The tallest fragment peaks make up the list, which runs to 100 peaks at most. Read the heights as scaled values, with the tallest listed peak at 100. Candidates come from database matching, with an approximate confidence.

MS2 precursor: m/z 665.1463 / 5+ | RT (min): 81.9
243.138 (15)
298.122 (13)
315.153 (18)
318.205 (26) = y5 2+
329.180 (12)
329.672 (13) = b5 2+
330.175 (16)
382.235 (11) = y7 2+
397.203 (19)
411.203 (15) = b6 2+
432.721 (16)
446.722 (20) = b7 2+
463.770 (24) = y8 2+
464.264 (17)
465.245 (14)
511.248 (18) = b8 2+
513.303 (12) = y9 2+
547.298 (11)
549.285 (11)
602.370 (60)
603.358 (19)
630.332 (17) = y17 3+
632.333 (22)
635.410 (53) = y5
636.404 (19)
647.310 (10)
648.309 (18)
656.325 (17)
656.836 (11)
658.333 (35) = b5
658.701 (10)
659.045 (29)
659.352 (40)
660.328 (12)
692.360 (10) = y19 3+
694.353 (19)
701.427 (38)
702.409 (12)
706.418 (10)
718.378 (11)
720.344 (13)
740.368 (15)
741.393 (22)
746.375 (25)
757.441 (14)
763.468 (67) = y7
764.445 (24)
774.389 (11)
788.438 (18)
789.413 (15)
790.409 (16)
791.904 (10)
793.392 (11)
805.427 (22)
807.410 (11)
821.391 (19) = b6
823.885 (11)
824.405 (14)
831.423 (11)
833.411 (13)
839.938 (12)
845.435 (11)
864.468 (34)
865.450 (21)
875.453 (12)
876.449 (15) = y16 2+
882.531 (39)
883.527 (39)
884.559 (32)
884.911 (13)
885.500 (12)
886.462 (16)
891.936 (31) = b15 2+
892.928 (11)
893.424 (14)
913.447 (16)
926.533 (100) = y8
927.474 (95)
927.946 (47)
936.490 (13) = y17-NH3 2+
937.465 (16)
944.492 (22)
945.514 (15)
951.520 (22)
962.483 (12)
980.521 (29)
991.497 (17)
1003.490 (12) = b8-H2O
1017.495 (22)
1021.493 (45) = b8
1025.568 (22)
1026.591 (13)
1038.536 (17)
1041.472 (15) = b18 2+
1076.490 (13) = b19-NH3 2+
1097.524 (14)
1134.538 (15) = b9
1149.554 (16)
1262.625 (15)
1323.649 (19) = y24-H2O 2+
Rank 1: FERPQYAEILADHPDAPMSQVYGAPHLLR 90%
Modified residues: none
Monoisotopic mass: 3320.6401 Da
Protein: Mortality factor 4-like protein 1 (MORF4L1, Q9UBU8)
Residues: 276-304
Precursor neutral mass: 3320.695 Da

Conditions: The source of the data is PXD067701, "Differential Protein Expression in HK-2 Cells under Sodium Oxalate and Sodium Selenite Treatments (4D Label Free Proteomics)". Material from Homo sapiens was analysed. Experimental condition: strain: HK-2; material: cells. The proteins underwent trypsin digestion. MS/MS on Q Exactive, fragmentation by HCD.